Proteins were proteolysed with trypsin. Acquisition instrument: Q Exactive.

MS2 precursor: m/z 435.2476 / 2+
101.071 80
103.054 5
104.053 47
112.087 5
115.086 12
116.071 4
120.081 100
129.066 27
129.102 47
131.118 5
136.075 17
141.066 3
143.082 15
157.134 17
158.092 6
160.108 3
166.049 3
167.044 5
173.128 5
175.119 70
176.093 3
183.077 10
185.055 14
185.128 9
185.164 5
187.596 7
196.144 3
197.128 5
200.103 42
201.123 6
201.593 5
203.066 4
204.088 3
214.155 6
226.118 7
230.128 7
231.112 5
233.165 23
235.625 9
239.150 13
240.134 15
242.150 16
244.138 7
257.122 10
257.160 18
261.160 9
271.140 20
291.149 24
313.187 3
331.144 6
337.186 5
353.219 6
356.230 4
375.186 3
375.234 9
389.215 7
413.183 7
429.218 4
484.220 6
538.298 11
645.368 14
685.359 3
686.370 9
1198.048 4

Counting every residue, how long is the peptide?
Its length is 7 residues.

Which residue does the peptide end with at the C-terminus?
Arginine, i.e. R.

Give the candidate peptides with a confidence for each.
#1 LAFYSLR	probable

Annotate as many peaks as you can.
175.119 is y1, 375.234 is y3, 538.298 is y4, 685.359 is y5, 185.128 is b2, 158.092 is y1-NH3, 157.134 is a2, 112.087 is immonium R-NH3, 120.081 is immonium F, 136.075 is immonium Y

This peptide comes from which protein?
Cadmium efflux system accessory protein (cadC, A0A0B6A9Z8), residues 93 to 99.

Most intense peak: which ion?
Ion: immonium F. m/z: 120.081. Corresponds to the immonium ion of phenylalanine.

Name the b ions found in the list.
b2.